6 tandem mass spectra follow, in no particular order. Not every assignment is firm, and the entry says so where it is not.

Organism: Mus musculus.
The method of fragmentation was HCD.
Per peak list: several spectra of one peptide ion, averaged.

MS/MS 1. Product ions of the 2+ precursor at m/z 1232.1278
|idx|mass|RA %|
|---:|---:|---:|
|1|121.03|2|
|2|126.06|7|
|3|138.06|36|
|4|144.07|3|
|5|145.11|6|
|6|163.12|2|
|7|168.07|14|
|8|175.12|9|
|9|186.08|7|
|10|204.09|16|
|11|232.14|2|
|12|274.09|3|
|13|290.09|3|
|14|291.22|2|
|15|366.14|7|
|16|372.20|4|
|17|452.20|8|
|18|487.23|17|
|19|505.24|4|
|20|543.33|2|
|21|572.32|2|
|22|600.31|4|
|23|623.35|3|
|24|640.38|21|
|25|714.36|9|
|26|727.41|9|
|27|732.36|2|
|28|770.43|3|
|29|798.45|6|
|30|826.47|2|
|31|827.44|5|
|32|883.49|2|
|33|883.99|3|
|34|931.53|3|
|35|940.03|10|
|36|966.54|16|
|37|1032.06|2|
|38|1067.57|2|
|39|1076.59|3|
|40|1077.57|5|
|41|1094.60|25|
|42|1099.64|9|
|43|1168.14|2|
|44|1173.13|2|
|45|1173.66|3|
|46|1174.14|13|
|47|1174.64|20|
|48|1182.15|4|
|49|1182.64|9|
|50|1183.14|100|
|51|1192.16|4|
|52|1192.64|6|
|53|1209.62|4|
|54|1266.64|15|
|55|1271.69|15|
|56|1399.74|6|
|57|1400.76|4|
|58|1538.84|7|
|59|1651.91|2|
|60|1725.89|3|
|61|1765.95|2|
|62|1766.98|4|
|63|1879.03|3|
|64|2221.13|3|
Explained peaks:
| m/z | ion |
|---|---|
| 175.12 | y1+ +R |
| 543.33 | y5+ |
| 640.38 | y6+ +P |
| 727.41 | y7+ +S |
| 798.45 | y8+ +A |
| 966.54 | y10+ +PA |
| 1094.60 | y11+ +Q |
| 1209.62 | y12+ +D |
| 1266.64 | y13+ +G |
| 1538.84 | y14+ +K(itraq4) |
| 1651.91 | y15+ +L |
| 826.47 | y15++ |
| 1765.95 | y16+ +N |
| 883.49 | y16++ |
| 1879.03 | y17+ +I |
| 940.03 | y17++ |
| 232.14 | b1+ +(itraq4)-S |
| 623.35 | y6-NH3+ |
| 1076.59 | y11-H2O+ |
| 1077.57 | y11-NH3+ |
| 931.53 | y17-NH3++ |
| 1032.06 | y19-H3PO4++ |
| 1067.57 | y20-H3PO4++ |
| 372.20 | b3-H3PO4+ |
| 487.23 | b4-H3PO4+ |
| 600.31 | b5-H3PO4+ |
| 714.36 | b6-H3PO4+ |
| 827.44 | b7-H3PO4+ |
| 1099.64 | b8-H3PO4+ |
| 1271.69 | b10-H3PO4+ |
| 1399.74 | b11-H3PO4+ |
| 1725.89 | b15-H3PO4+ |
| 1183.14 | parent-H3PO4++ |
| 145.11 | intact tag |
| 883.99 | y16++ 13C |
| 1400.76 | b11-H3PO4+ 13C |
| 1766.98 | y16+ 13C |
Best match: (itraq4)-SAS(ph)DINLK(itraq4)GDQPAASPGPTLR (0.99)
Modified residues: an iTRAQ 4-plex tag on the N-terminus, phosphorylation on S3 and an iTRAQ 4-plex tag on K8 | Explained intensity: 64%

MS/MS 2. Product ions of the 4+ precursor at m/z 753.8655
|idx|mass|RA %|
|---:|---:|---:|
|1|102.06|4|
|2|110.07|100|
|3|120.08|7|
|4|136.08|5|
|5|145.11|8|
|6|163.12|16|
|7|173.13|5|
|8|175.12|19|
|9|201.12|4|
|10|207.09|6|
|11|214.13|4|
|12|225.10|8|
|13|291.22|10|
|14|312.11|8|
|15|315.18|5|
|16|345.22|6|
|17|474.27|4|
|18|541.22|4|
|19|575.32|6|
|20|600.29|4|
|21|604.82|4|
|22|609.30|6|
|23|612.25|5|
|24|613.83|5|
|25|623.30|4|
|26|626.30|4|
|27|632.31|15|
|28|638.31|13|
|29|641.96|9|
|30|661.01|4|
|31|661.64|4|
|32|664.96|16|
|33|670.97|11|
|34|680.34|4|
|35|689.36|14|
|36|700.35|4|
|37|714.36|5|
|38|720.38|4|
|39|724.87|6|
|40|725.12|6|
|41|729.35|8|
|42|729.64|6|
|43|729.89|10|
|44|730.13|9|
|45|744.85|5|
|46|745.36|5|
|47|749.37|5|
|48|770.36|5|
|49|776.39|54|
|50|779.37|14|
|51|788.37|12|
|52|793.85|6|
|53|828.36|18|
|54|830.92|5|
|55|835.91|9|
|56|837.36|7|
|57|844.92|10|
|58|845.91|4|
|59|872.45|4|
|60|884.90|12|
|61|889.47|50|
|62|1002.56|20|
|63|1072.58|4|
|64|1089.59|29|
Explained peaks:
| m/z | ion |
|---|---|
| 175.12 | y1+ +R |
| 345.22 | y3+ +AV |
| 474.27 | y4+ +E |
| 575.32 | y5+ +T |
| 689.36 | y6+ +N |
| 776.39 | y7+ +S |
| 889.47 | y8+ +I |
| 1002.56 | y9+ +I |
| 1089.59 | y10+ +S |
| 613.83 | y11++ +H |
| 312.11 | b1+ +(itraq4)-S(ph) |
| 541.22 | b3+ +TQ |
| 612.25 | b4+ +A |
| 793.85 | b11++ |
| 837.36 | b12++ +S |
| 641.96 | b14+++ +LH |
| 670.97 | b15+++ +S |
| 872.45 | y8-NH3+ |
| 604.82 | y11-H2O++ |
| 315.18 | b2-H3PO4+ |
| 680.34 | b10-H3PO4++ |
| 744.85 | b11-H3PO4++ |
| 788.37 | b12-H3PO4++ |
| 828.36 | b12-H2O++ |
| 844.92 | b13-H3PO4++ |
| 884.90 | b13-H2O++ |
| 749.37 | parent-H2O++++ |
| 173.13 | int. SL-CO |
| 201.12 | int. SL |
| 207.09 | int. HS-H2O |
| 225.10 | int. HS |
| 102.06 | immonium E |
| 110.07 | immonium H |
| 145.11 | intact tag |
| 745.36 | b11-H3PO4++ 13C |
Best match: (itraq4)-S(ph)TQAAEDK(itraq4)EEESLHSIISNTEAVR (0.95)
Modified residues: an iTRAQ 4-plex tag on the N-terminus, phosphorylation on S1 and an iTRAQ 4-plex tag on K8 | Explained intensity: 69%

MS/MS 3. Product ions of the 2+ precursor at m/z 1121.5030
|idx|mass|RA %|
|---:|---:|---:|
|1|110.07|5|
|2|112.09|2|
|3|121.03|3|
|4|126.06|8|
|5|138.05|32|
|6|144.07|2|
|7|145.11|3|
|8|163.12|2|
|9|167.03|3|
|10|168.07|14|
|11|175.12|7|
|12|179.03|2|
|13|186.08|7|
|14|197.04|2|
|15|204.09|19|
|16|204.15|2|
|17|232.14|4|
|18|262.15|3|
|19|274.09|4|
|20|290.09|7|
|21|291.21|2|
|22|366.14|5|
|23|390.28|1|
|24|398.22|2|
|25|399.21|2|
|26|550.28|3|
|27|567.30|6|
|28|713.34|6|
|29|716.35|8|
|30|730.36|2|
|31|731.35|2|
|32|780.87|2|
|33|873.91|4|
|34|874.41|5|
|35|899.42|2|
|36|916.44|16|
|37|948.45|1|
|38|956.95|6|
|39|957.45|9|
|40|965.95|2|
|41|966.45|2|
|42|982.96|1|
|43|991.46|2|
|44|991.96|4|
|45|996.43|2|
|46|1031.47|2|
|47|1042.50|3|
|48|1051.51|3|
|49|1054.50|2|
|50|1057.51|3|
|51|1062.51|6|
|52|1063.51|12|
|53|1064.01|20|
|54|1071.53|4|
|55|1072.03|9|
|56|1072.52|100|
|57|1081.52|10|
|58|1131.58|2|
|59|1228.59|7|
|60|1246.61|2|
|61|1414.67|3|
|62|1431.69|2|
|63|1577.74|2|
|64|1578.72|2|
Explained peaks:
| m/z | ion |
|---|---|
| 175.12 | y1+ +R |
| 262.15 | y2+ +S |
| 399.21 | y3+ +H |
| 567.30 | y5+ +PA |
| 730.36 | y6+ +Y |
| 916.44 | y7+ +W |
| 1031.47 | y8+ +D |
| 1431.69 | y11+ +PFR |
| 716.35 | y11++ |
| 780.87 | y12++ +E |
| 873.91 | y13++ +W |
| 232.14 | b1+ +(itraq4)-S |
| 550.28 | y5-NH3+ |
| 956.95 | y15-H3PO4++ |
| 398.22 | b3-H3PO4+ |
| 713.34 | b5-H3PO4+ |
| 1228.59 | b9-H3PO4+ |
| 1414.67 | b10-H3PO4+ |
| 1577.74 | b11-H3PO4+ |
| 204.15 | a1+ |
| 1072.52 | parent-H3PO4++ |
| 110.07 | immonium H |
| 112.09 | immonium R-NH3 |
| 145.11 | intact tag |
| 874.41 | y13++ 13C |
| 957.45 | y15-H3PO4++ 13C |
| 1578.72 | b11-H3PO4+ 13C |
Best match: (itraq4)-SPS(ph)WEPFRDWYPAHSR (0.55) or (itraq4)-S(ph)PSWEPFRDWYPAHSR (0.45)

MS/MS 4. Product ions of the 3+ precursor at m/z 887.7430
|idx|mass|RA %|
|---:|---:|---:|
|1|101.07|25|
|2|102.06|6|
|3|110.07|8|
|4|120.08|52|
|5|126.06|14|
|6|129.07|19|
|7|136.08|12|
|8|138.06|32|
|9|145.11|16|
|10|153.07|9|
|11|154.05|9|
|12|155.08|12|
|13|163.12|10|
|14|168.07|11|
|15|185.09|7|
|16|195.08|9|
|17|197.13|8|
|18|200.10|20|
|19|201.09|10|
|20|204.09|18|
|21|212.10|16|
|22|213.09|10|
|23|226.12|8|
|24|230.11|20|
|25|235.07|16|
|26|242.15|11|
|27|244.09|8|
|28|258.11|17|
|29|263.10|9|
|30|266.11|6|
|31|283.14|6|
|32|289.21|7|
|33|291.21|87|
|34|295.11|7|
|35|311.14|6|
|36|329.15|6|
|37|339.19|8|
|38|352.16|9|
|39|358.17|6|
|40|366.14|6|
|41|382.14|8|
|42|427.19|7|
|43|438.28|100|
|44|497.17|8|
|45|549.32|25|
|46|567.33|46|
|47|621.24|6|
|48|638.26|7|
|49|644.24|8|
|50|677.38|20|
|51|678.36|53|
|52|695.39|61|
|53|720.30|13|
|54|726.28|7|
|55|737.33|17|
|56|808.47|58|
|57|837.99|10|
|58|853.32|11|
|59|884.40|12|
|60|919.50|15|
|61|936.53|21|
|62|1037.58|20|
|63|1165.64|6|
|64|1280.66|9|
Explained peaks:
| m/z | ion |
|---|---|
| 291.21 | y1+ +K(itraq4) |
| 438.28 | y2+ +F |
| 567.33 | y3+ +E |
| 695.39 | y4+ +Q |
| 808.47 | y5+ +I |
| 936.53 | y6+ +Q |
| 1037.58 | y7+ +T |
| 1165.64 | y8+ +Q |
| 1280.66 | y9+ +D |
| 549.32 | y3-H2O+ |
| 677.38 | y4-H2O+ |
| 678.36 | y4-NH3+ |
| 339.19 | y4-H2O++ |
| 919.50 | y6-NH3+ |
| 212.10 | int. QT-H2O |
| 230.11 | int. QT |
| 242.15 | int. QI |
| 244.09 | int. DQ |
| 258.11 | int. QE |
| 263.10 | int. FD |
| 358.17 | int. QTQ |
| 101.07 | immonium Q |
| 102.06 | immonium E |
| 120.08 | immonium F |
| 145.11 | intact tag |
Best match: (itraq4)-AEGSS(ph)NVFSMFDQTQIQEFK(itraq4) (0.45) or (itraq4)-AEGS(ph)SNVFSMFDQTQIQEFK(itraq4) (0.30) or (itraq4)-AEGSSNVFS(ph)MFDQTQIQEFK(itraq4) (0.15)

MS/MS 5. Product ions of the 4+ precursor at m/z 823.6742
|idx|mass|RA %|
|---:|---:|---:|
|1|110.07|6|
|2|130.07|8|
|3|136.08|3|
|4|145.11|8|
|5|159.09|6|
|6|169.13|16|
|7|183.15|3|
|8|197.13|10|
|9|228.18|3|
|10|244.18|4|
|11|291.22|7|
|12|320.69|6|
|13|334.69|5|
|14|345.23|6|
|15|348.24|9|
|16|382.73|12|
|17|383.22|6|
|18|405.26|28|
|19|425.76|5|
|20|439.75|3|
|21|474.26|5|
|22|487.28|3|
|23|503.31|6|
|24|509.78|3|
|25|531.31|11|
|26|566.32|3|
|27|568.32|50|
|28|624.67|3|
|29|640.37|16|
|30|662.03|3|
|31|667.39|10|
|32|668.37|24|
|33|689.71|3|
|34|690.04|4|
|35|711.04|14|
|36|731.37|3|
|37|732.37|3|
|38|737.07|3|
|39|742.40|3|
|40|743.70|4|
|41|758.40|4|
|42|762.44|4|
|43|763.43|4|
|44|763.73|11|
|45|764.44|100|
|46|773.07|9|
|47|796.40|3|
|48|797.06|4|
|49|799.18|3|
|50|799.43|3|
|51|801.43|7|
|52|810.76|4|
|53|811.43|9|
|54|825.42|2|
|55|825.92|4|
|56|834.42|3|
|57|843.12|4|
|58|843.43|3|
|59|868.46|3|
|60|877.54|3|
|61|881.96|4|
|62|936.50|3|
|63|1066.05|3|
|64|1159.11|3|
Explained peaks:
| m/z | ion |
|---|---|
| 291.22 | y1+ +K(itraq4) |
| 348.24 | y2+ +G |
| 405.26 | y3+ +G |
| 568.32 | y4+ +Y |
| 667.39 | y5+ +V |
| 764.44 | y6+ +P |
| 382.73 | y6++ |
| 877.54 | y7+ +I |
| 244.18 | b1+ +(itraq4)-V |
| 345.23 | b2+ +T |
| 531.31 | b3+ +W |
| 668.37 | b4+ +H |
| 334.69 | b4++ |
| 439.75 | b6++ +PL |
| 743.70 | b16+++ |
| 474.26 | b7-H3PO4++ |
| 509.78 | b8-H3PO4++ |
| 731.37 | b12-H3PO4++ |
| 1066.05 | b16-H3PO4++ |
| 1159.11 | b17-H3PO4++ |
| 503.31 | a3+ |
| 640.37 | a4+ |
| 799.18 | parent-H3PO4++++ |
| 169.13 | int. PV-CO |
| 197.13 | int. PV |
| 110.07 | immonium H |
| 136.08 | immonium Y |
| 159.09 | immonium W |
| 145.11 | intact tag |
| 383.22 | y6++ 13C |
| 799.43 | parent-H3PO4++++ 13C |
Best match: (itraq4)-VTWHPLS(ph)AEEGQHK(itraq4)LM(ox)WIPVYGGK(itraq4) (0.99)
Modified residues: an iTRAQ 4-plex tag on the N-terminus, phosphorylation on S7, an iTRAQ 4-plex tag on K14, oxidation on M16 and an iTRAQ 4-plex tag on K24 | Explained intensity: 71%

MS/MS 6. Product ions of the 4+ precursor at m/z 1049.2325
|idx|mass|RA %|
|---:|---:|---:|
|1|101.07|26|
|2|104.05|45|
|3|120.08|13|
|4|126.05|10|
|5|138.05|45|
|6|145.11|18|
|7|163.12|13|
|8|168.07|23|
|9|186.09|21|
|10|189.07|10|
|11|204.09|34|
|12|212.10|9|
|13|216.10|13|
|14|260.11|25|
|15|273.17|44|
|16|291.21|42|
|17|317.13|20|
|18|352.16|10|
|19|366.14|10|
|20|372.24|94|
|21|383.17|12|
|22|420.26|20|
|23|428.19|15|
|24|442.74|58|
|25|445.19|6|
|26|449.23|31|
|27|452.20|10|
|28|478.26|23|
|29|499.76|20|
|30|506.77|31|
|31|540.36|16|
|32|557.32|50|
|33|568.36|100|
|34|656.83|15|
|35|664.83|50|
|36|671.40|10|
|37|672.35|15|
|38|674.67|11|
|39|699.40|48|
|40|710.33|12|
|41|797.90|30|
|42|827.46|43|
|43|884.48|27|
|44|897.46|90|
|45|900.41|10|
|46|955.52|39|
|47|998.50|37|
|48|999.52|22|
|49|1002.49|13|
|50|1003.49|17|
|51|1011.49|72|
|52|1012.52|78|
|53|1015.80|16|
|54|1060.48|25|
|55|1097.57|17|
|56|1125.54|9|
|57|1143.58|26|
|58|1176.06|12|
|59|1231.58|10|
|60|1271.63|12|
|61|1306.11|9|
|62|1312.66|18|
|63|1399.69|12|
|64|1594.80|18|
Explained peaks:
| m/z | ion |
|---|---|
| 291.21 | y1+ +K(itraq4) |
| 420.26 | y2+ +E |
| 557.32 | y3+ +H |
| 672.35 | y4+ +D |
| 897.46 | y6+ +PQ |
| 449.23 | y6++ |
| 998.50 | y7+ +T |
| 499.76 | y7++ |
| 1097.57 | y8+ +V |
| 1312.66 | y10+ +SQ |
| 656.83 | y10++ |
| 1594.80 | y13+ +PGQ |
| 797.90 | y13++ |
| 1060.48 | y18++ |
| 273.17 | b1+ +(itraq4)-Q |
| 372.24 | b2+ +V |
| 568.36 | b4+ +PV |
| 699.40 | b5+ +M |
| 827.46 | b6+ +Q |
| 884.48 | b7+ +G |
| 955.52 | b8+ +A |
| 1143.58 | b10+ +GM |
| 1271.63 | b11+ +Q |
| 1399.69 | b13+ +GA |
| 1011.49 | y18-H3PO4++ |
| 1176.06 | y22-H3PO4++ |
| 540.36 | a4+ |
| 671.40 | a5+ |
| 186.09 | int. QG |
| 189.07 | int. GM |
| 212.10 | int. PGG |
| 216.10 | int. SQ |
| 260.11 | int. MQ |
| 317.13 | int. MQG |
| 101.07 | immonium Q |
| 104.05 | immonium M |
| 120.08 | immonium F |
| 145.11 | intact tag |
| 999.52 | y7+ 13C |
Best match: (itraq4)-QVPVMQGAGMQGASMQGGSQPGGFS(ph)PGQSQVTPQDHEK(itraq4) (0.98)
Modified residues: an iTRAQ 4-plex tag on the N-terminus, phosphorylation on S25 and an iTRAQ 4-plex tag on K38 | Explained intensity: 69%